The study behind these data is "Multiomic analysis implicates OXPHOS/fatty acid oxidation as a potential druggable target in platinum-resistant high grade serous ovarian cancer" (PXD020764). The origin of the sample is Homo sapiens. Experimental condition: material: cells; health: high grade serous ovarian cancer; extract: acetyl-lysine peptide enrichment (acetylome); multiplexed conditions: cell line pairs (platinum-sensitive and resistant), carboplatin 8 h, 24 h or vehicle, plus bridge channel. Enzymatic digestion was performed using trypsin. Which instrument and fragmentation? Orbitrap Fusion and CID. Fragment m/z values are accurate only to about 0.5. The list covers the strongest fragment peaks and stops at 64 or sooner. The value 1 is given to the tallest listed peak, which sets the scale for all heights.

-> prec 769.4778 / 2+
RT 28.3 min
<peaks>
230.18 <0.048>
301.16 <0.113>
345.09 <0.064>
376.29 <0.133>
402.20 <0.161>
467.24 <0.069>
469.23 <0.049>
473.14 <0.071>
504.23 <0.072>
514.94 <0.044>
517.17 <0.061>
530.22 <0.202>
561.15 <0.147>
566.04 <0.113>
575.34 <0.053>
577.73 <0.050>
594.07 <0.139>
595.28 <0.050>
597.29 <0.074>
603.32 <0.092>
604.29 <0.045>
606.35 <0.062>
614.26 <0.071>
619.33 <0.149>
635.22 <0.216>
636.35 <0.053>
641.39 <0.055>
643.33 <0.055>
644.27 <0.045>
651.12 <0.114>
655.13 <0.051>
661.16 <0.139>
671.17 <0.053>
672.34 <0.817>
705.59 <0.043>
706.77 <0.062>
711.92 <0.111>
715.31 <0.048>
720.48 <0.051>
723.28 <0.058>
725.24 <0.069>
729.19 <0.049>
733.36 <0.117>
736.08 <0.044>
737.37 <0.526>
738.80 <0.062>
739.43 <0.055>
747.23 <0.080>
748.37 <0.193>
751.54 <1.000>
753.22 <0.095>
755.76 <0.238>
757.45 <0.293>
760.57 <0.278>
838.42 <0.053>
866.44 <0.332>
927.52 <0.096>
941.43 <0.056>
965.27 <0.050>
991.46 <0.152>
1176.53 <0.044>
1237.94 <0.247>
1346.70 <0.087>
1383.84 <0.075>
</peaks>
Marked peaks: 376.29 y1 | 504.23 y2 | 575.34 y3 | 672.34 y4 | 941.43 y6 | 619.33 y9^2 | 301.16 b1 | 469.23 b3 | 597.29 b4 | 866.44 b6 | 739.43 a5 | 760.57 precursor-H2O^2
Top candidate: (tmt)-APAQK(ac)VPAQK(tmt) (0.99)
Modifications: a TMT 6/10/11-plex tag on the N-terminus, acetylation on K5 and a TMT 6/10/11-plex tag on K10 | Chemical formula: C64[13C]8H122N16[15N]2O18 | Monoisotopic mass: 1536.9394 Da | Error: +1.1 ppm | Explained intensity: 26% | Cleavages seen: 7 of 9 | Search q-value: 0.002 | Taxon: Homo sapiens